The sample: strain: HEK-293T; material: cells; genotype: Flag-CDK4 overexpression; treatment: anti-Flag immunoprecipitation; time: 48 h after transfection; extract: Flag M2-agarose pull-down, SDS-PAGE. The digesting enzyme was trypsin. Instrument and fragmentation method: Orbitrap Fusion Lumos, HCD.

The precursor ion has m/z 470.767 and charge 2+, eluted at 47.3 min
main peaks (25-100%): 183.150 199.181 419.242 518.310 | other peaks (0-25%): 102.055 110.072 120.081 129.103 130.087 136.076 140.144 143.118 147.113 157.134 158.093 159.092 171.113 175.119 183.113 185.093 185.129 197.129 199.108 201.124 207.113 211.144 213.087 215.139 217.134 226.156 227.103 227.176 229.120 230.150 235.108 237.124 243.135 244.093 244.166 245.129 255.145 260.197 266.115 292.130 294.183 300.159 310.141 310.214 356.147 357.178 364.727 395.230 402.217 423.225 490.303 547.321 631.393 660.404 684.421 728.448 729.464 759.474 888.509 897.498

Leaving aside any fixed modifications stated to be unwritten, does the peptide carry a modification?
Yes, record cyclisation to pyroglutamate on the N-terminus.

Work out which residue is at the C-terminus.
R (arginine).

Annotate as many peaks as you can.
y1 +R (175.119); y3 +PF (419.242); y4 +V (518.310); y5 +I (631.393); y6 +P (728.448); y6^2+ (364.727); b2 +[-17.0265]-QT (213.087); b3 +P (310.141); b4 +I (423.225); y1-NH3 (158.093); y3-NH3 (402.217); b3-H2O (292.130); a2 (185.093); a4 (395.230); int. PIV (310.214); immonium F (120.081)

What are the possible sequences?
1. [-17.0265]-QTPIVPFR, 99%

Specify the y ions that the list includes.
y1, y3, y4, y5 and y6.